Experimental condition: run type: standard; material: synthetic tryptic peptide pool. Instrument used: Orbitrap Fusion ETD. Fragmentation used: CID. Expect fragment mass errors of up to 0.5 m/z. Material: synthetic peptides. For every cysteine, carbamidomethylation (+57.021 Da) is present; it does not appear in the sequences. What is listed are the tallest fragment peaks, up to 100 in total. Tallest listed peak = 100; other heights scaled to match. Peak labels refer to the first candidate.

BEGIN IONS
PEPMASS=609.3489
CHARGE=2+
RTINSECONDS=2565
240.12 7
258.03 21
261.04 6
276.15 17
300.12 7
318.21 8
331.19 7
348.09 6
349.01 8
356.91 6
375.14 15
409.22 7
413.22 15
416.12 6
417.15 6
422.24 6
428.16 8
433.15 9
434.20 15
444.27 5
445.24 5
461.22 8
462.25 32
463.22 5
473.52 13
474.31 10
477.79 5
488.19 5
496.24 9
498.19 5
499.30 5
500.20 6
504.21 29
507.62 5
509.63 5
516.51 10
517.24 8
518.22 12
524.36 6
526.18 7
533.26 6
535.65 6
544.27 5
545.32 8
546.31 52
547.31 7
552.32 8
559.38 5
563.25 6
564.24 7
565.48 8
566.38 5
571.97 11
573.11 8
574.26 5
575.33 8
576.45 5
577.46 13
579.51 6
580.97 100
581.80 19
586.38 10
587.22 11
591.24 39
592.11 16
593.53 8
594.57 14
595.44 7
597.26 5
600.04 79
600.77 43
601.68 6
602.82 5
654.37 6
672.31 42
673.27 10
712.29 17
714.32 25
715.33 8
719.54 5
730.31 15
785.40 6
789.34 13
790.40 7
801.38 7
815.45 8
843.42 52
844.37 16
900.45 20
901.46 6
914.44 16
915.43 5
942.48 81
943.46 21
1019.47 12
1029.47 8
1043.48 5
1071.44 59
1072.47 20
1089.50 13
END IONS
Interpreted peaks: y2 +EK (276.15), y3 +V (375.14), y4 +L (488.19), y5 +S (575.33), y6 +P (672.31), y7 +I (785.40), y9 +SF (1019.47), b3 +(ac)-RSF (433.15), b4 +I (546.31), b6 +PS (730.31), b7 +L (843.42), b8 +V (942.48), b9 +E (1071.44), y6-H2O (654.37), b3-NH3 (416.12), b6-H2O (712.29), a4 (518.22), a7 (815.45), a9 (1043.48), a2 or y2-H2O (258.03), y8-H2O or a8 (914.44), prec-H2O++ (600.04), b4 isotope (547.31), y6 isotope (673.27), b7 isotope (844.37), b8 isotope (943.46), b9 isotope (1072.47)
Rank 1: (ac)-RSFIPSLVEK - probable, 85%
Mods: acetylation on the N-terminus | Calculated mass: 1216.6816 Da | Mass error: +1.4 ppm | Measured neutral mass: 1216.683 Da | Residues the ladder does not order: S2-F3